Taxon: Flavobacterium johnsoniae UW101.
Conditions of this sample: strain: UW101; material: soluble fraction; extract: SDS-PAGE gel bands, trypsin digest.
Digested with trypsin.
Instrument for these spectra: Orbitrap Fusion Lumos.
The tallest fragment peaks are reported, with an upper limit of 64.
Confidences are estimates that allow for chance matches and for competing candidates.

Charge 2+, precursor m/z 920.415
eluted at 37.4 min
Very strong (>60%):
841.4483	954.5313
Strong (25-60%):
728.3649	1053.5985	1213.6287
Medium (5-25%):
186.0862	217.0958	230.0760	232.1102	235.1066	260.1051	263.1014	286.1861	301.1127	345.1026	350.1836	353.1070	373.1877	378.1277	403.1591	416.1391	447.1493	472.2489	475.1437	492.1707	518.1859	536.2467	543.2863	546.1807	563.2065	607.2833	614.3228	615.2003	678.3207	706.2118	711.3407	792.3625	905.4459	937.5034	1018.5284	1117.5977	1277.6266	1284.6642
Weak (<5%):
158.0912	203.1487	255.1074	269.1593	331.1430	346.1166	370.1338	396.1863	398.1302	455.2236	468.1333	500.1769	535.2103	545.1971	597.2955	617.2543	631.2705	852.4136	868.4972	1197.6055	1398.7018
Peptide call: FDDNAC[Carbamidomethyl]VLLNAAGEM[Oxidation]R[Dimethyl]
Reliability: 0.90
Chemical formula: C76H122N22O27S2
Theoretical neutral mass: 1838.8291 Da
Bonds covered: 13 of 15
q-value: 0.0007
Measured neutral mass: 1838.815 Da
Labelled peaks: y1 at 203.1487 | a2 at 235.1066 | b2 at 263.1014 | y2-CH4SO at 286.1861 | DNA internal at 301.1127 | AC[Carbamidomethyl]V internal at 331.1430 | DDN internal at 345.1026 | NAC[Carbamidomethyl] internal at 346.1166 | y2 at 350.1836 | C[Carbamidomethyl]VL internal at 373.1877 | b3 at 378.1277 | DDNA internal at 416.1391 | y4-CH4SO at 472.2489 | b4-NH3 at 475.1437 | b4 at 492.1707 | a5 at 535.2103 | y4 at 536.2467 | y5-CH4SO at 543.2863 | b5-H2O at 545.1971 | b5-NH3 at 546.1807 | b5 at 563.2065 | y5 at 607.2833 | y6-CH4SO at 614.3228 | y6 at 678.3207 | b6-NH3 at 706.2118 | y7-CH4SO at 728.3649 | y7 at 792.3625 | y8-CH4SO at 841.4483 | y8 at 905.4459 | y9-CH4SO at 954.5313 | y9 at 1018.5284 | y10-CH4SO at 1053.5985 | y10 at 1117.5977 | y11-CH4SO at 1213.6287 | y11 at 1277.6266 | y12-CH4SO at 1284.6642 | y13-CH4SO at 1398.7018